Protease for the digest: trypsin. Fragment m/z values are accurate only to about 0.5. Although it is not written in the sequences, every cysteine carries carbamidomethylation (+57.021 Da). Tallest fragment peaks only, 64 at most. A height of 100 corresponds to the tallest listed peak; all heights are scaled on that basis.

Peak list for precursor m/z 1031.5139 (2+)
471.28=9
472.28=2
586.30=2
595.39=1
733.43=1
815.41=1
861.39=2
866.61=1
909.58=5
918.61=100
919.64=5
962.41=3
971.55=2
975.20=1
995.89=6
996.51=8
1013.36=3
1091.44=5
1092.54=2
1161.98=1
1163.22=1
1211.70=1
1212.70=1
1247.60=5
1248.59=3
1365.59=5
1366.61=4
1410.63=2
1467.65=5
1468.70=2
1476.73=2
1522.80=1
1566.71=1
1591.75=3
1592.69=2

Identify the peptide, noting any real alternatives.
LLPGDVGYGVETQFDPQAR
Estimated probability: 0.99

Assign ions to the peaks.
y17 2+: 918.61
y4: 471.28
y17-H2O 2+: 909.58
y11: 1247.60
y13: 1467.65
y9: 1091.44
b15: 1591.75
y8: 962.41
y11 isotope: 1248.59
y13 isotope: 1468.70
b10: 971.55
b15 isotope: 1592.69
y9 isotope: 1092.54
y4 isotope: 472.28
b14: 1476.73
y5: 586.30
y7: 861.39
b8: 815.41
y6: 733.43

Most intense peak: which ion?
The peak at m/z 918.61 comes from y17 2+, that is, the last 17 residues (PGDVGYGVETQFDPQAR), charge 2+.